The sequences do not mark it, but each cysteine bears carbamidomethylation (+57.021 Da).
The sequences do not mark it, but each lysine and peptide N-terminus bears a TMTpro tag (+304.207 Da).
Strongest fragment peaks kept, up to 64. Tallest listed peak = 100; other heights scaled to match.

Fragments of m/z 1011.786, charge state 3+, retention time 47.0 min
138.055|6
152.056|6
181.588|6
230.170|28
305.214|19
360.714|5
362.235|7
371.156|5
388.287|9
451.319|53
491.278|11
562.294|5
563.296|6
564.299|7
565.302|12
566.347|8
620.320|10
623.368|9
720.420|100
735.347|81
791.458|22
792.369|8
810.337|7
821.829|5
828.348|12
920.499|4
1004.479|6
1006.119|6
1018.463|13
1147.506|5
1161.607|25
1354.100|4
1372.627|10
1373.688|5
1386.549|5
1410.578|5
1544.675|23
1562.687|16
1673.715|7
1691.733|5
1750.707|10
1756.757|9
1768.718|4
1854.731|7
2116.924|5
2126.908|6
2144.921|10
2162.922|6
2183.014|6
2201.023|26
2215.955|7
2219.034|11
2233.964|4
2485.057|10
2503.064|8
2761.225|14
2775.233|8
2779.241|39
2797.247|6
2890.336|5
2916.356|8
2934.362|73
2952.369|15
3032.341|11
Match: GEEDGPEERSGDET[+79.9663]PGSEAPGDK [75%]; alternatively GEEDGPEERS[+79.9663]GDETPGSEAPGDK [25%]
Peak labels for the leading candidate: 305.21: intact tag; 360.71: y4++; 362.24: b1; 371.16: internal PGSE; 451.32: y1; 491.28: b2; 566.35: y2; 620.32: b3; 623.37: y3; 720.42: y4; 735.35: b4; 791.46: y5; 792.37: b5; 920.50: y6; 1006.12: p-NH3+++; 1018.46: b7; 1147.51: b8; 1161.61: y9; 1372.63: b10-H2O; 1373.69: y11-H3PO4; 1544.68: b12-H2O; 1562.69: b12; 1673.72: b13-H2O; 1691.73: b13; 1854.73: b14-H2O; 2126.91: y17-H2O; 2144.92: y17; 2201.02: y19-H3PO4; 2215.96: b19-H3PO4; 2485.06: b22-H3PO4

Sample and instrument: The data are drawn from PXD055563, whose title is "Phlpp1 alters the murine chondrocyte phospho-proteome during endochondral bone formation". The sample material stems from Mus musculus. Sample details: material: chondrocytes; extract: phosphopeptide enriched (Fe-NTA); fraction: 09. Peptides were produced with trypsin as the protease. MS instrument: Orbitrap Fusion Lumos.